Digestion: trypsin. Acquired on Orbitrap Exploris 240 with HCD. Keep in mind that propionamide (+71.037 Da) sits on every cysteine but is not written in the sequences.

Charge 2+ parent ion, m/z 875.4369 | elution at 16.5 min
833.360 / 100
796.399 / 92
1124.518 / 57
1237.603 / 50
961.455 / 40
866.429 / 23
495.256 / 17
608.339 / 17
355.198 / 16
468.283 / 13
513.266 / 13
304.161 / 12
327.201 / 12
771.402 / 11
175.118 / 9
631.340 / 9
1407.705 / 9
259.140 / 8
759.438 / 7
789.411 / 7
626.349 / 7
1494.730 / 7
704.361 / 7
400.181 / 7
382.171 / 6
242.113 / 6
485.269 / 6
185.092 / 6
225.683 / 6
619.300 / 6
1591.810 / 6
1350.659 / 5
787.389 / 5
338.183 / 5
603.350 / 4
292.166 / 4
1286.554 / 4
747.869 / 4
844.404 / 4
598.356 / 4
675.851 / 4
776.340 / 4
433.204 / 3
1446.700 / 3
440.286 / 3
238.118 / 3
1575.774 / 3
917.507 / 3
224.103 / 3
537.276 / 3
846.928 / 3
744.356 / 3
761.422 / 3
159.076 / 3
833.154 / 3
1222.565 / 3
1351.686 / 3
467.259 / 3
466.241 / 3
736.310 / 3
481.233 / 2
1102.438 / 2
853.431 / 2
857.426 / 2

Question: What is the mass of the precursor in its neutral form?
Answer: A neutral mass of 1748.859 Da follows from (m/z − 1.00728) × 2.

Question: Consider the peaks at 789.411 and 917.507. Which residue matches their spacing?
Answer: The two peaks differ by 128.096; this matches lysine (K), residue mass 128.095.

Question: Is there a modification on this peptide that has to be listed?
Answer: No, nothing to report.

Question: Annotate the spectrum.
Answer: 175.118 [y1+ +R]; 304.161 [y2+ +E]; 433.204 [y3+ +E]; 736.310 [y6+ +SSE]; 833.360 [y7+ +P]; 961.455 [y8+ +K]; 481.233 [y8++]; 1124.518 [y9+ +Y]; 1237.603 [y10+ +L]; 619.300 [y10++]; 675.851 [y11++ +I]; 1407.705 [y12+ +G]; 704.361 [y12++]; 1494.730 [y13+ +S]; 747.869 [y13++]; 796.399 [y14++ +P]; 846.928 [y15++ +T]; 159.076 [b2+ +GT]; 400.181 [b5+ +PSG]; 513.266 [b6+ +I]; 626.349 [b7+ +L]; 789.411 [b8+ +Y]; 917.507 [b9+ +K]; 1446.700 [b14+]; 787.389 [y14-H2O++]; 238.118 [b3-H2O+]; 382.171 [b5-H2O+]; 495.256 [b6-H2O+]; 608.339 [b7-H2O+]; 771.402 [b8-H2O+]; 485.269 [a6+]; 598.356 [a7+]; 761.422 [a8+]; 866.429 [parent-H2O++]; 185.092 [internal PS]; 224.103 [internal PSG-H2O]; 242.113 [internal PSG]; 292.166 [internal YK]; 355.198 [internal PSGI]; 468.283 [internal PSGIL]; 631.340 [internal PSGILY]

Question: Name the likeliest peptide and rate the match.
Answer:
1) GTPSGILYKPSSEEER [high, 99%]